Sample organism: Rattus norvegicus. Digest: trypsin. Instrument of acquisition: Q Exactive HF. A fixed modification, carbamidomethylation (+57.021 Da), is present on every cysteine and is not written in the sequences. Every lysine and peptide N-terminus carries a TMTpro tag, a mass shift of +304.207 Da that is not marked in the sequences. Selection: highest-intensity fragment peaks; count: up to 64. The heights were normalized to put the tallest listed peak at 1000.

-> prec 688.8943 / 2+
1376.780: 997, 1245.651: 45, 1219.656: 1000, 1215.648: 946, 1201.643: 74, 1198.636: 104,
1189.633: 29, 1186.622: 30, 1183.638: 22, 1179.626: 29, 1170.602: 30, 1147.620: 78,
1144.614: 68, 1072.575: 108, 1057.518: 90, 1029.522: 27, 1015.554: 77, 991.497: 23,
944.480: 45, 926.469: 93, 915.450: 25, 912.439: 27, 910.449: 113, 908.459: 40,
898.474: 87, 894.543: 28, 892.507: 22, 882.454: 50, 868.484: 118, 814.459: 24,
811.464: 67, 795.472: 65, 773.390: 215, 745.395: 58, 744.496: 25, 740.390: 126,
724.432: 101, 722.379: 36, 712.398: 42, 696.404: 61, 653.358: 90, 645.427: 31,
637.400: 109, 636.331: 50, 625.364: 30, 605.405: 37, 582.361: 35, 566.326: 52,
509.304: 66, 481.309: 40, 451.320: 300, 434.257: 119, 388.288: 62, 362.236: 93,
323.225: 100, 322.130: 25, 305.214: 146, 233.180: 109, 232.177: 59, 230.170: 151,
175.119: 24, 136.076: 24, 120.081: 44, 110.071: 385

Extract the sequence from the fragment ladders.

Precursor m/z 688.8943, charge 2+, neutral mass 1375.774 Da.

Starting from water plus a proton (19.018), the y series reads from the C-terminus:
y1 451.320: +432.302 = K(+304.21)
y2 637.400: +186.080 = W
y3 724.432: +87.032 = S
y4 811.464: +87.032 = S
y5 868.484: +57.020 = G
y6 1015.554: +147.070 = F
Final y -> MH+: 361.23 = G with the terminal +304.21

b series read N-terminus first; origin at a proton (1.007):
b1 362.236: +361.229 = G with the terminal +304.21
b2 509.304: +147.068 = F
b3 566.326: +57.022 = G
b4 653.358: +87.032 = S
b5 740.390: +87.032 = S
b6 926.469: +186.079 = W
From: last b ion; to: whole peptide (MH+ - H2O); difference: 432.30 = K(+304.21)

The matching sequence is GFGSSWK, which has a calculated mass of 1375.775 Da.

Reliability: high
Peak assignments: F immonium at 120.081, tag ion at 305.214, b1 at 362.236, y1 at 451.320, a2 at 481.309, b2 at 509.304, b3 at 566.326, a4 at 625.364, y2 at 637.400, b4 at 653.358, a5 at 712.398, b5-H2O at 722.379, y3 at 724.432, b5 at 740.390, y4 at 811.464, y5 at 868.484, a6 at 898.474, b6-H2O at 908.459, b6 at 926.469, y6 at 1015.554, parent at 1376.780